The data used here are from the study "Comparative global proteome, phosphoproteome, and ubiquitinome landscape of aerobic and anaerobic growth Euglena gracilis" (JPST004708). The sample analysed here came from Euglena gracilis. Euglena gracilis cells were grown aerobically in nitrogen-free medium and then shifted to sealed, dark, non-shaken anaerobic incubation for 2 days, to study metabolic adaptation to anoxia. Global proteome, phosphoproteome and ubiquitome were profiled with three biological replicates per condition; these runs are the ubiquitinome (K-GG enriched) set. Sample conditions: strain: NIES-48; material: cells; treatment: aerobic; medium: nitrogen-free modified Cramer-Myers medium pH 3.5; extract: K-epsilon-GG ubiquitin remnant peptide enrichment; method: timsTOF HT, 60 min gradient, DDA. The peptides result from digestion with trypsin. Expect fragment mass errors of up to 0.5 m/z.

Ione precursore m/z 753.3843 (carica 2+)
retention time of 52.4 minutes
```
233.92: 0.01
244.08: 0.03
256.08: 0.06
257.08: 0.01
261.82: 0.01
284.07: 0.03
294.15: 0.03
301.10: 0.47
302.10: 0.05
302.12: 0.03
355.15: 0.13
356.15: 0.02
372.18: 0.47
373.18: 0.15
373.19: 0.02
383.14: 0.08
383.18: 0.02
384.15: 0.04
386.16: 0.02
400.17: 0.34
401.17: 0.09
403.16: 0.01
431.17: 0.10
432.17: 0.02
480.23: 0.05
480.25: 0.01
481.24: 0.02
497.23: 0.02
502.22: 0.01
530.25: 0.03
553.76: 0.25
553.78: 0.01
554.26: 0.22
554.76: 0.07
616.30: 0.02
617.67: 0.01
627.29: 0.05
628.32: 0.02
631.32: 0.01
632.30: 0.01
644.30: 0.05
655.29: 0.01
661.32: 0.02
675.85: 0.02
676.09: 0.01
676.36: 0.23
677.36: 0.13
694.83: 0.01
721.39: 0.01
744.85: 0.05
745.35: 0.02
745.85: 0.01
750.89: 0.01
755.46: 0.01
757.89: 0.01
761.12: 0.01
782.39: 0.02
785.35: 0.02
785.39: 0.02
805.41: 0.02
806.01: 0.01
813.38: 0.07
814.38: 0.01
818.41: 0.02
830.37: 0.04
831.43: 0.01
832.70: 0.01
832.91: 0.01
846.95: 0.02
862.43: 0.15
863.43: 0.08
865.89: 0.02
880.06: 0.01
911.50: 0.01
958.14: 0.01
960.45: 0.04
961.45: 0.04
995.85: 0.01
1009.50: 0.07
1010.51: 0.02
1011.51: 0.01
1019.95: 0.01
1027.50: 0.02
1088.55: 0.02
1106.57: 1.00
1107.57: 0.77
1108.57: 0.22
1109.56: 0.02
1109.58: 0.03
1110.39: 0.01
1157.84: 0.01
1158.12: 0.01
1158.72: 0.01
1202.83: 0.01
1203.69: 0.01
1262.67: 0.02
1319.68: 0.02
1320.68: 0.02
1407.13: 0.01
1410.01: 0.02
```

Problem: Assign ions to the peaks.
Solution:
294.15  y2
480.23  y3
676.36  y5
862.43  y7
1009.50  y8
1106.57  y9
553.76  y9^2+
244.08  b2
301.10  b3
400.17  b4
644.30  b6
830.37  b8
284.07  b3-NH3
383.14  b4-NH3
627.29  b6-NH3
813.38  b8-NH3
372.18  a4
401.17  b4 13C
628.32  b6-NH3 13C
677.36  y5 13C
814.38  b8-NH3 13C
831.43  b8 13C
863.43  y7 13C
1010.51  y8 13C
1107.57  y9 13C

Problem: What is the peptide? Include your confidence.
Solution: WGGVPFGEPVWFK 99%

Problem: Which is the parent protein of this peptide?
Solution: Light harvesting chlorophyll a /b binding protein of PSII (LHCPII, Q39725), residues 909 to 921.

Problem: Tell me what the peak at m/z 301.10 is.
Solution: The ion b3 gives the peak at m/z 301.10; it corresponds to the first 3 residues (WGG), charge 1+.

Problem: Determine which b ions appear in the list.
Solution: b2, b3, b4, b6 and b8.

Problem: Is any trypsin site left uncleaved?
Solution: Count: 0.